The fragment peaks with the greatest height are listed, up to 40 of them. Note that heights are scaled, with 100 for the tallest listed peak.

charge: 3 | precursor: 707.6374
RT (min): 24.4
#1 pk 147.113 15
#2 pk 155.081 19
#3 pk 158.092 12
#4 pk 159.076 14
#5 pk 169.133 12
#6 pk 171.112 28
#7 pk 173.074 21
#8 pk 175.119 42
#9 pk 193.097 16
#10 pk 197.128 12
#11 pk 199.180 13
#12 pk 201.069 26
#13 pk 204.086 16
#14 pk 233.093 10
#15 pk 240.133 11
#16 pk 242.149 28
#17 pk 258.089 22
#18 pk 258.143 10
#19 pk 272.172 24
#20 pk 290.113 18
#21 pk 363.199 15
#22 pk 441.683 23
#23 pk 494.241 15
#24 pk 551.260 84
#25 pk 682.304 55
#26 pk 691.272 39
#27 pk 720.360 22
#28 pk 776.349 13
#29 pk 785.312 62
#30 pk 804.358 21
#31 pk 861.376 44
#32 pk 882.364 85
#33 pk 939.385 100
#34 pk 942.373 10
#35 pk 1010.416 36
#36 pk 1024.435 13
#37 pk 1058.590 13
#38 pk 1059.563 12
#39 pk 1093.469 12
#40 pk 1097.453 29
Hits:
#1 KEDSCQLGYSAGPCMGMTSR (99%)
Mods: none; Share of listed intensity explained: 81%; Bond coverage: 14 of 19; Protein: Protein AMBP (AMBP, P02760); Residues: 227-246; Species: Homo sapiens; Precursor neutral mass: 2119.890 Da
Ions assigned:
- int. GP, 155.081
- y1-NH3, 158.092
- int. SA, 159.076
- int. LG, 171.112
- int. PC-CO, 173.074
- y1, 175.119
- int. PC, 201.069
- b2-H2O, 240.133
- int. QL, 242.149
- int. GPC, 258.089
- b2, 258.143
- y3, 363.199
- y8(2+), 441.683
- y4, 494.241
- y5, 551.260
- y6, 682.304
- b6, 691.272
- y7, 785.312
- b7, 804.358
- b8, 861.376
- y8, 882.364
- y9, 939.385
- y10, 1010.416
- b9, 1024.435
- b10-H2O, 1093.469
- y11, 1097.453

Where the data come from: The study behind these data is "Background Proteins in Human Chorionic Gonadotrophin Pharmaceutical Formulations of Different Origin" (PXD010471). Sample origin: Homo sapiens. The digestion used trypsin. The instrument in this experiment was Q Exactive; ions were fragmented by HCD.